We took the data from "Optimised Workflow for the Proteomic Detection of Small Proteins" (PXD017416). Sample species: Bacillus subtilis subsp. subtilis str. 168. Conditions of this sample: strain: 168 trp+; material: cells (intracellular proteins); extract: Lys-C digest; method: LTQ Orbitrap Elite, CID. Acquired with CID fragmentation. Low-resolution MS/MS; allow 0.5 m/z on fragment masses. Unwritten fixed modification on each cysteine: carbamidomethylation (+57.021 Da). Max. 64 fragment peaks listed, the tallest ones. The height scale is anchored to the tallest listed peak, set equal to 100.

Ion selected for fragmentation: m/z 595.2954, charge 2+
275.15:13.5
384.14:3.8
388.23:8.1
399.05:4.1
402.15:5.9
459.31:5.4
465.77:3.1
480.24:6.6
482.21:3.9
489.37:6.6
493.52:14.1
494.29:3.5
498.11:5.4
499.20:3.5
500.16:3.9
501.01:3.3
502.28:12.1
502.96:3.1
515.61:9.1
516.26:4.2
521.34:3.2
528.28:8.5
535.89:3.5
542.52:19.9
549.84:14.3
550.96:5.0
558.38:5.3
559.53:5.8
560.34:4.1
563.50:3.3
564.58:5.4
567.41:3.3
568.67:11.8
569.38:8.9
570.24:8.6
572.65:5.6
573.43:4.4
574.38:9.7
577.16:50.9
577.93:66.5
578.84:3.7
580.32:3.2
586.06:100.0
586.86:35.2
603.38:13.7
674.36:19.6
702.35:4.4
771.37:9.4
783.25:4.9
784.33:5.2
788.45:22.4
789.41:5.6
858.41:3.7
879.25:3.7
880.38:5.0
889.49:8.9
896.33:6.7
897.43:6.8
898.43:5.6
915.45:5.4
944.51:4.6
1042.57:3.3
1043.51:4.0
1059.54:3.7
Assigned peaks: 275.15 is y3, 388.23 is y4, 489.37 is y5, 603.38 is y6, 674.36 is y7, 788.45 is y8, 889.49 is y9, 502.28 is y10²⁺, 402.15 is b4, 516.26 is b5, 915.45 is b9, 1043.51 is b11, 771.37 is y8-NH3, 384.14 is b4-H2O, 498.11 is b5-H2O, 569.38 is b6-H2O, 784.33 is b8-H2O, 897.43 is b9-H2O, 586.06 is precursor-H2O²⁺, 789.41 is y8+i
Putative peptide: ADNTNANTIGAK
Certainty: 0.99
Competing matches: -
PTMs: none; Elemental formula: C47H80N16O20; Error: +2.3 ppm; Explained intensity: 41%; Source protein: General stress protein 17M (yflT, P80241); Position in protein: 45-56; Protein's organism: Bacillus subtilis; Neutral mass: 1188.576 Da; Peptide ends: one end was not made by the enzyme